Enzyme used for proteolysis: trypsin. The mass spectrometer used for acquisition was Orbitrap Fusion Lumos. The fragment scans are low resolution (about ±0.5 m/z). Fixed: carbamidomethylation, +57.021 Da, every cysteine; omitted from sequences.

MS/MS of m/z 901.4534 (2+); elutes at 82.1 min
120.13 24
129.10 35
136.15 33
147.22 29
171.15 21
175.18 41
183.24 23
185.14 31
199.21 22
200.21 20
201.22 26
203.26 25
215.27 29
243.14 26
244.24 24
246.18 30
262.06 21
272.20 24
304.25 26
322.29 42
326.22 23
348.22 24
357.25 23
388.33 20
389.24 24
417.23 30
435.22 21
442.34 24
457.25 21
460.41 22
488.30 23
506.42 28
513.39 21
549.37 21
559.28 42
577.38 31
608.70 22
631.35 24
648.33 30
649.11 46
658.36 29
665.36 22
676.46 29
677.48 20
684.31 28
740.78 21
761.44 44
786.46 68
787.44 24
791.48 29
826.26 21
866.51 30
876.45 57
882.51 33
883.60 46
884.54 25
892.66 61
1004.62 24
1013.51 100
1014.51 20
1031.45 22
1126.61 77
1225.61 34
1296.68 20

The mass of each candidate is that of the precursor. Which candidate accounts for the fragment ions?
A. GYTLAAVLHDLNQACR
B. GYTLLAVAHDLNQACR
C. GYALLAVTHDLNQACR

A.

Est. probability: 0.99
Peak assignments:
| m/z | ion |
|---|---|
| 1013.51 | y8+ |
| 1126.61 | y9+ |
| 892.66 | prec-H2O++ |
| 876.45 | y7+ |
| 649.11 | y11++ |
| 761.44 | y6+ |
| 322.29 | b3+ |
| 559.28 | b6-H2O+ |
| 175.18 | y1+ |
| 1225.61 | y10+ |
| 136.15 | imm(Y) |
| 577.38 | b6+ |
| 417.23 | b4-H2O+ |
| 648.33 | y5+ |
| 658.36 | b7-H2O+ |
| 676.46 | b7+ |
| 791.48 | y14++ |
| 684.31 | y12++ |
| 506.42 | b5+ |
| 304.25 | b3-H2O+ |
| 203.26 | b2-H2O+ |
| 389.24 | y3-NH3+ |
| 631.35 | y5-NH3+ |
| 488.30 | b5-H2O+ |
| 549.37 | a6+ |
| 435.22 | b4+ |
| 1296.68 | y11+ |
| 1014.51 | y8+ isotope |
| 388.33 | y3-H2O+ |